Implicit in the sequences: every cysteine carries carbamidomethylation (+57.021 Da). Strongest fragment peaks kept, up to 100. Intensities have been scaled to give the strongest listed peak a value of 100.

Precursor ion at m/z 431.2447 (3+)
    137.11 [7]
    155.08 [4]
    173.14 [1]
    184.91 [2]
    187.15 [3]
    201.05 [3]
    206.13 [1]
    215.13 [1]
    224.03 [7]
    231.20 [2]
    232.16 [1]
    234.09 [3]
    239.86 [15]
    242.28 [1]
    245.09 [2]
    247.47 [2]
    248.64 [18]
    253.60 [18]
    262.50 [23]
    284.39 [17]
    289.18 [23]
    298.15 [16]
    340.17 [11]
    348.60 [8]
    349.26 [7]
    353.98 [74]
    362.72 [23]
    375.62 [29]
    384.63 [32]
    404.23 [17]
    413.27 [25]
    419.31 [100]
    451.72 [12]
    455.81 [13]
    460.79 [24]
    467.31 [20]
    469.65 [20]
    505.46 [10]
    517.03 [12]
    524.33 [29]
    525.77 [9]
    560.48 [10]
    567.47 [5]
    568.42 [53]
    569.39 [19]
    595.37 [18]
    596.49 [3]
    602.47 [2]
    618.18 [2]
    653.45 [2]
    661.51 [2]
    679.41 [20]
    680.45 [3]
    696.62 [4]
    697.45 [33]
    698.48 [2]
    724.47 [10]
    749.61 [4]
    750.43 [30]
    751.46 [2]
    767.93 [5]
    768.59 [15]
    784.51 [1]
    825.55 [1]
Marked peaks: y1 +K[Label:13C(6)15N(2)] (155.08) | y4 +LAQ (467.31) | y5 +T (568.42) | y6 +E (697.45) | y6(2+) (349.26) | y7 +A (768.59) | y7(2+) (384.63) | b2 +SK[Label:13C(6)15N(2)] (224.03) | b5 +QTA (524.33) | b6 +A (595.37) | b6(2+) (298.15) | b7 +E (724.47) | b7(2+) (362.72) | b8 +T (825.55) | b8(2+) (413.27) | b9(2+) +L (469.65) | b10(2+) +A (505.46) | y1-H2O (137.11) | y6-H2O (679.41) | b6-H2O(2+) (289.18) | b7-H2O(2+) (353.98) | b8-H2O(2+) (404.23) | b9-H2O(2+) (460.79) | b11-H2O(2+) (560.48) | b6 iso1 (596.49) | y6 iso1 (698.48)
Top hit: SK[Label:13C(6)15N(2)]QTAAETLAQK[Label:13C(6)15N(2)] (firm, 99%)
Modifications: a heavy SILAC label on K2 and a heavy SILAC label on K12 | Formula: C41[13C]12H94N12[15N]4O20 | Matched intensity: 56% | Cleavages seen: 8 of 11 | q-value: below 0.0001 | Protein match: Pyruvate dehydrogenase E1 component subunit alpha (pdhA, P60089) | Protein positions: 213-224 | Protein's organism: Staphylococcus aureus | Measured neutral mass: 1290.712 Da

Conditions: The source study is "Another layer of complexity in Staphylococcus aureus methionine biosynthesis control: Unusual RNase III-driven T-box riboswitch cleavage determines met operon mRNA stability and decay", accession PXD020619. The sample was sourced from Staphylococcus aureus subsp. aureus str. Newman. Conditions of this sample: strain: Newman; material: cells; medium: chemically defined medium without methionine; treatment: methionine addition after methionine deprivation; dose: 10 mM methionine. For digestion, trypsin was used. Low-resolution MS/MS; allow 0.5 m/z on fragment masses.